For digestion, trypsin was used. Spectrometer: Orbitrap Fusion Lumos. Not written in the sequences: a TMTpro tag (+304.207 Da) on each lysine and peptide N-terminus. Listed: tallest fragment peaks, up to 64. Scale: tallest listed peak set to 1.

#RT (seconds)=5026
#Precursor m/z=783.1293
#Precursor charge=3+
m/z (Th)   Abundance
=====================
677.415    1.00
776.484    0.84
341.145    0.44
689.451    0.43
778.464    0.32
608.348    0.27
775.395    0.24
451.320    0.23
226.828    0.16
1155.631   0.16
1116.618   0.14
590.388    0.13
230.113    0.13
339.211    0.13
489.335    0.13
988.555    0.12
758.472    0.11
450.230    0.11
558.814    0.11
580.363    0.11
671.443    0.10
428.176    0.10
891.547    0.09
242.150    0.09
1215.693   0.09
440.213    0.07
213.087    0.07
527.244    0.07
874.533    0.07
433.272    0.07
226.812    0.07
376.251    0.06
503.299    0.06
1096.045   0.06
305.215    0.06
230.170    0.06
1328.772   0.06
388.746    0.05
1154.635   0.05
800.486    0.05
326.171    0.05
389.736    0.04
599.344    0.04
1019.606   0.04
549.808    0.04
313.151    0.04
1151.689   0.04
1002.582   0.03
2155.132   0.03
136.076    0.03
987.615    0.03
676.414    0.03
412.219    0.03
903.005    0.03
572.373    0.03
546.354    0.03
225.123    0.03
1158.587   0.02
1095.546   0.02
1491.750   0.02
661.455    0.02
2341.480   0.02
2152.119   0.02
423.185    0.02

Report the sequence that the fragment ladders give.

The precursor sits at m/z 783.1293 with charge 3+, so the neutral mass is 2346.366 Da.

y-ion series, C-terminus onward, starting at 19.018 (water plus a proton):
y1 451.320: +432.302 = K(+304.21)
y2 580.363: +129.043 = E
y3 677.415: +97.052 = P
y4 778.464: +101.049 = T
y5 891.547: +113.083 = L/I
y6 1019.606: +128.059 = Q
From: last y ion; to: whole peptide (MH+); difference: 1327.77 = residues left unassigned

b series, N-terminal end first, starting from the mass of a proton (1.007):
b1 376.251: +375.244 = A with the terminal +304.21
b2 489.335: +113.084 = L/I
b3 590.388: +101.053 = T
b4 689.451: +99.063 = V
b5 776.484: +87.033 = S
b7 988.555: +212.071 = a gap (could be D + P, in either order)
b8 1116.618: +128.063 = Q
b9 1215.693: +99.075 = V
b10 1328.772: +113.079 = L/I

Combined: ALTVS<gap 212.071>QVLQLTPEK. These steps give only the mass of each gap. Any L could be I.

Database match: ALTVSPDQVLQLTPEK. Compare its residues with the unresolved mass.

- PD: calculated 212.080, observed 212.071
Peptide mass: 2346.366 Da (calculated).

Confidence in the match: confident
Ions assigned: 213.087 = internal PD; 242.150 = internal LQ; 305.215 = cleaved tag; 339.211 = y3^2; 341.145 = internal PDQ; 376.251 = b1; 389.736 = y4^2; 428.176 = internal SPDQ; 440.213 = internal PDQV; 451.320 = y1; 489.335 = b2; 572.373 = b3-H2O; 580.363 = y2; 590.388 = b3; 661.455 = a4; 671.443 = b4-H2O; 677.415 = y3; 689.451 = b4; 758.472 = b5-H2O; 776.484 = b5; 778.464 = y4; 891.547 = y5; 988.555 = b7; 1002.582 = y6-NH3; 1019.606 = y6; 1116.618 = b8; 1215.693 = b9; 1328.772 = b10